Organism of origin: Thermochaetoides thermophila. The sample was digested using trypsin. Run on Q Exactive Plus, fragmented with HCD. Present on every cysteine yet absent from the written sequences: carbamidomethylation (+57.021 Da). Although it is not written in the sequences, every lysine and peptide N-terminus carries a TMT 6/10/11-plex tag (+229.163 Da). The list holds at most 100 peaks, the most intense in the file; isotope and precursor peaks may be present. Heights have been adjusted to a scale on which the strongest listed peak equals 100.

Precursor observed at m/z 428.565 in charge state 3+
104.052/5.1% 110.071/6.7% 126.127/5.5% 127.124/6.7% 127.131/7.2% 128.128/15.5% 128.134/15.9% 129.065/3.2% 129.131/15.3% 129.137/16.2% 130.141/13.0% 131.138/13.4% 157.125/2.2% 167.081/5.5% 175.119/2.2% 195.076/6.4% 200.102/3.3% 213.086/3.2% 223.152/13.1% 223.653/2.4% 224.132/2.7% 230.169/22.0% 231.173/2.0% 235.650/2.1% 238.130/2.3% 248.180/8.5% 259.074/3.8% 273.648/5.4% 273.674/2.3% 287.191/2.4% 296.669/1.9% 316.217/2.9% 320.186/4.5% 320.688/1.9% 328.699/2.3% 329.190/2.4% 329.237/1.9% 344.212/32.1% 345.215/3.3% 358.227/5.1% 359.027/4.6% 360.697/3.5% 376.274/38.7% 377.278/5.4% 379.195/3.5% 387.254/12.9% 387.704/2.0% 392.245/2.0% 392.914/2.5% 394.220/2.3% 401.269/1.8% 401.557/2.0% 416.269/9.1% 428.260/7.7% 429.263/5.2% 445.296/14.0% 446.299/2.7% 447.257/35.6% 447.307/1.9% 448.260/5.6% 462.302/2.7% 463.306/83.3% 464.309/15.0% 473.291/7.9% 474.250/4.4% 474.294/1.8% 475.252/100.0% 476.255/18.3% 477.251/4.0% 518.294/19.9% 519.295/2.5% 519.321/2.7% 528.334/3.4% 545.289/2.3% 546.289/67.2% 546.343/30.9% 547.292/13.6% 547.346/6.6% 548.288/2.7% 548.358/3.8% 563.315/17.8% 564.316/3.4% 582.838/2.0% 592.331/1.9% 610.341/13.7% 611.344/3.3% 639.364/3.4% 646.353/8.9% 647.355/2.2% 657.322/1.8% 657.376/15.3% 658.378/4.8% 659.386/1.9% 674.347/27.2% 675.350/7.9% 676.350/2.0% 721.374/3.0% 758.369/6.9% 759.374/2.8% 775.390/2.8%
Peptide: GGMAQM(ox)SK [0.99]
Modifications: oxidation on M6
Monoisotopic mass: 1282.6779 Da
Explained intensity: 76%
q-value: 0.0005
From protein: Glucanase (CTHT_0031000, G0S477)
Location: 370-377
Neutral mass: 1282.673 Da
Order not shown by the fragments: none
Fragment ions:
mz,ion
104.05,M immonium
126.13,tag reporter
127.12,tag reporter
127.13,tag reporter
128.13,tag reporter
128.13,tag reporter
129.13,tag reporter
129.14,tag reporter
130.14,tag reporter
131.14,tag reporter
200.10,int. AQ
223.15,y2-H2O++
223.65,y2-H2O++ iso1
230.17,tag ion
231.17,tag ion iso1
287.19,b1
296.67,y3-H2O++
316.22,a2
344.21,b2
345.22,b2 iso1
360.70,y4-H2O++
376.27,y1
377.28,y1 iso1
445.30,y2-H2O
446.30,y2-H2O iso1
447.26,a3
448.26,a3 iso1
463.31,y2
464.31,y2 iso1
475.25,b3
476.26,b3 iso1
518.29,a4
519.30,a4 iso1
546.29,b4
546.34,y3-CH4SO
547.29,b4 iso1
547.35,y3-CH4SO iso1
592.33,y3-H2O
610.34,y3
611.34,y3 iso1
646.35,a5
647.36,a5 iso1
657.32,b5-NH3
674.35,b5
675.35,b5 iso1
676.35,b5 iso2
721.37,y4-NH3